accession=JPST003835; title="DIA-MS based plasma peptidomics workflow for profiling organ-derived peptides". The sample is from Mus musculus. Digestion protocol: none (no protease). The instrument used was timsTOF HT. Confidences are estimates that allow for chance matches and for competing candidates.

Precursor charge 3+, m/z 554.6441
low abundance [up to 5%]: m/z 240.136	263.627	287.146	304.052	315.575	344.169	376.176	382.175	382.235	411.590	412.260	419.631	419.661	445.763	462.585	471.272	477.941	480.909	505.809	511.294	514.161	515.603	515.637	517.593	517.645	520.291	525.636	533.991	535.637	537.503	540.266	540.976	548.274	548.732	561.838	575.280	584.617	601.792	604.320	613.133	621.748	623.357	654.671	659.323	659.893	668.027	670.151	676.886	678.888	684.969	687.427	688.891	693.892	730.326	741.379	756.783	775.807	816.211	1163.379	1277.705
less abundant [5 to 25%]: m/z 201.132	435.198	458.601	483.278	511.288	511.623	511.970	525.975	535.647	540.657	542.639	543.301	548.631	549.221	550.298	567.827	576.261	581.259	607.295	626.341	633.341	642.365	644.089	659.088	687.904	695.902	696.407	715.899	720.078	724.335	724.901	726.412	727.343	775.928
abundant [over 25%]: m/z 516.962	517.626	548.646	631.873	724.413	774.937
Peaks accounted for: y4 550.298, y7²⁺ +RAI 445.763, y8²⁺ +M 511.288, y9²⁺ +L 567.827, y10²⁺ +K 631.873, y11²⁺ +Q 695.902, y12²⁺ +G 724.413, y12³⁺ 483.278, y13²⁺ +T 774.937, y13³⁺ 516.962, y12-NH3²⁺ 715.899, b4-H2O 382.175, b6-H2O 623.357, y11²⁺ 13C 696.407
Proposed sequence: (+42.01)-ATGQKLMRAIRVFE
P(correct): 99%
Lower-ranked matches: none found
Formula: C73H124N22O20S; Theoretical neutral mass: 1660.9083 Da; Cleavages seen: 8 of 13; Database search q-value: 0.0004; Protein match: Quinone oxidoreductase (Cryz, P47199)